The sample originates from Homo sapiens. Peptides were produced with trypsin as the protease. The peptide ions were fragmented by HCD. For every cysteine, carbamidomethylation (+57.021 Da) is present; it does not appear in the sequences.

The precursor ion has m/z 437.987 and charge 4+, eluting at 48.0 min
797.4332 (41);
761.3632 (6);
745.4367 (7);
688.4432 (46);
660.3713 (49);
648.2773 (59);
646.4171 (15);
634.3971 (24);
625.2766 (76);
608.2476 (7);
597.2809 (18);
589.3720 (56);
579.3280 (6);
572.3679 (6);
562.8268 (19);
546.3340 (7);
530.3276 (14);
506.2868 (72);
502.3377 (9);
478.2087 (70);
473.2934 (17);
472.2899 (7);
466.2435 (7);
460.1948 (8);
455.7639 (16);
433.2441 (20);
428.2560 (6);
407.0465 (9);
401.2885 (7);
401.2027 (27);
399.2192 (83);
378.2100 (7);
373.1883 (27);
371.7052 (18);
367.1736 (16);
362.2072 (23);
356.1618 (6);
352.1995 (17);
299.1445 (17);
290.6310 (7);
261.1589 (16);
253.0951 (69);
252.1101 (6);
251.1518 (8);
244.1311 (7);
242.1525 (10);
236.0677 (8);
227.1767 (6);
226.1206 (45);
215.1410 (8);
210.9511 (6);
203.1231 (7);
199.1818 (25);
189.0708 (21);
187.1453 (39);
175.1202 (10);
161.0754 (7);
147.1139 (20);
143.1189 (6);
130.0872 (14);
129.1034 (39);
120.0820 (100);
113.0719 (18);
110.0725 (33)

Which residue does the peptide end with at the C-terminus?
K = lysine.

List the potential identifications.
DHPQFLTLHNLATNK [very strong, 99%]

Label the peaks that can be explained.
imm H at 110.0725; imm F at 120.0820; y1-H2O at 129.1034; y1-NH3 at 130.0872; y1 at 147.1139; int LT-CO at 187.1453; int LT at 215.1410; int PQ at 226.1206; y2-NH3 at 244.1311; int LH at 251.1518; int HN at 252.1101; b2 at 253.0951; y2 at 261.1589; int TLH at 352.1995; y3 at 362.2072; int PQF at 373.1883; y7^2+ at 399.2192; y4 at 433.2441; y8^2+ at 455.7639; b4-H2O at 460.1948; int TLHN at 466.2435; b4 at 478.2087; y9^2+ at 506.2868; y5 at 546.3340; y10^2+ at 562.8268; a5 at 597.2809; b5-NH3 at 608.2476; b5 at 625.2766; y6 at 660.3713; y7 at 797.4332

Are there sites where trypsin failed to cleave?
Zero missed sites.

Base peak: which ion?
At m/z 120.0820: imm F, corresponding to the immonium ion of phenylalanine.